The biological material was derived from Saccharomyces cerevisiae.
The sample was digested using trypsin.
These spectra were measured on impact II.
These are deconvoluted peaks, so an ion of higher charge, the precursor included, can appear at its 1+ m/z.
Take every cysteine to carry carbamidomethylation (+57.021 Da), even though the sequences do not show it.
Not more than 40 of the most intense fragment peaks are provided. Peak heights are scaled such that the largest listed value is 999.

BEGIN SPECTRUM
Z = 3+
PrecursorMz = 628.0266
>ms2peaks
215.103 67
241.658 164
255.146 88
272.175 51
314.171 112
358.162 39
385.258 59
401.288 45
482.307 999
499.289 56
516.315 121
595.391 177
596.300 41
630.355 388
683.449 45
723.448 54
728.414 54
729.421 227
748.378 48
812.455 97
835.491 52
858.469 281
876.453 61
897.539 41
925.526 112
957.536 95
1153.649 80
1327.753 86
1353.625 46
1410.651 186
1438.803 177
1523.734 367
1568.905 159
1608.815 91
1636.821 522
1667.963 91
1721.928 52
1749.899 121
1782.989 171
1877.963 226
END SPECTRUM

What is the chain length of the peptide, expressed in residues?
Number of residues: 16.

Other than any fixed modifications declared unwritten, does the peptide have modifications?
No, nothing to report.

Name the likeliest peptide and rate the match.
VDVIQKELVEVNDILR [high]

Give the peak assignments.
ion	m/z
y3	401.288
y4	516.315
y5	630.355
y6	729.421
y7	858.469
y8	957.536
y11	1327.753
y12^2	728.414
y13	1568.905
y14	1667.963
y15	1782.989
b2	215.103
b3	314.171
b7	812.455
b8	925.526
b10	1153.649
y4-NH3	499.289
y12-NH3	1438.803
a8	897.539

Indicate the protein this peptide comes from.
Large ribosomal subunit protein uL4m (YML6, P51998), residues 243 to 258.

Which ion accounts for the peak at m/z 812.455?
m/z: 812.455 | Ion: b7 | Description: the first 7 residues (VDVIQKE), charge 1+

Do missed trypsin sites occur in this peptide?
1, located after K6.

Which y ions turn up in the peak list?
y3, y4, y5, y6, y7, y8, y11, y12, y13, y14 and y15.